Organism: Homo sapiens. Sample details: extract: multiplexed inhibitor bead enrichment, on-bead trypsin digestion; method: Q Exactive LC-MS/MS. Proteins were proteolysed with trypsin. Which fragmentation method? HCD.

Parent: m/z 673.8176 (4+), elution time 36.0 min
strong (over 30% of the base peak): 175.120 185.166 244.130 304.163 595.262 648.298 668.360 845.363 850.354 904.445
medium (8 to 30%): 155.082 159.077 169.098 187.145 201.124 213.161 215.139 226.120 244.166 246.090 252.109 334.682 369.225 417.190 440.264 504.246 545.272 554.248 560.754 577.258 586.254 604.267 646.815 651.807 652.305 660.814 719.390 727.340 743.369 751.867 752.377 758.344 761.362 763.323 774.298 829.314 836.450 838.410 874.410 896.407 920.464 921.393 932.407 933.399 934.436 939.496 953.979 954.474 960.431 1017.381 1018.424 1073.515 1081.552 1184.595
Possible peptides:
#1 NMLHQSNAHSSILSPGPASDASADER (0.99)
Mods: none; Mass error: +3.9 ppm; Explained intensity: 37%; Bond coverage: 13 of 25; Source protein: Amphoterin-induced protein 2 (AMIGO2, Q86SJ2); Organism: Homo sapiens; Stretches of unproven order: N1-M2, L3-N7, H9-S10, L13-P17, S22-D24
Fragment matches: y1 at 175.120, y2 at 304.163, y5 at 577.258, y6 at 648.298, y7 at 763.323, y8 at 850.354, y9 at 921.393, y15 2+ at 743.369, y19 2+ at 934.436, b2 at 246.090, b8 at 896.407, b10 2+ at 560.754, b11 2+ at 604.267, b12 2+ at 660.814, b11-H2O 2+ at 595.262, b12-H2O 2+ at 651.807, b12-NH3 2+ at 652.305, b14-H2O 2+ at 751.867, internal GPA at 226.120